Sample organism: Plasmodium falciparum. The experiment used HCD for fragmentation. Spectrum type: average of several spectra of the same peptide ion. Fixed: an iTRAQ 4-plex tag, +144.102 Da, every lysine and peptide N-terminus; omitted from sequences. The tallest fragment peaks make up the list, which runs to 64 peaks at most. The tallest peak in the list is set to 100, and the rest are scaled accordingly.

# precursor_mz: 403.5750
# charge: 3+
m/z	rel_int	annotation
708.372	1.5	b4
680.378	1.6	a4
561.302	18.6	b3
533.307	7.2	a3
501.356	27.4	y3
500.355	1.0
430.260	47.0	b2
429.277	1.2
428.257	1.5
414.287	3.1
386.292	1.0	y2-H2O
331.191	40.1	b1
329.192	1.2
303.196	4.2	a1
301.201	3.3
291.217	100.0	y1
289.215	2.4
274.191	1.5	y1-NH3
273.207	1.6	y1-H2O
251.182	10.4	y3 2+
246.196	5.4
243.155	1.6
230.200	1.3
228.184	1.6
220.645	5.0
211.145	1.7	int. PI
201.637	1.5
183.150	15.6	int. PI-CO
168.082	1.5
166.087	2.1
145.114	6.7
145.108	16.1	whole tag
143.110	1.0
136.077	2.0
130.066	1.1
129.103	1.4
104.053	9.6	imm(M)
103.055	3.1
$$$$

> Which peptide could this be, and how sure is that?
WVMFPIK, probability 0.98

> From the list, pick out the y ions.
y1 and y3.

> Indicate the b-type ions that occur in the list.
b1, b2, b3 and b4.

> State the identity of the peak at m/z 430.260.
The peak at m/z 430.260 comes from b2, that is, the first 2 residues (WV), charge 1+.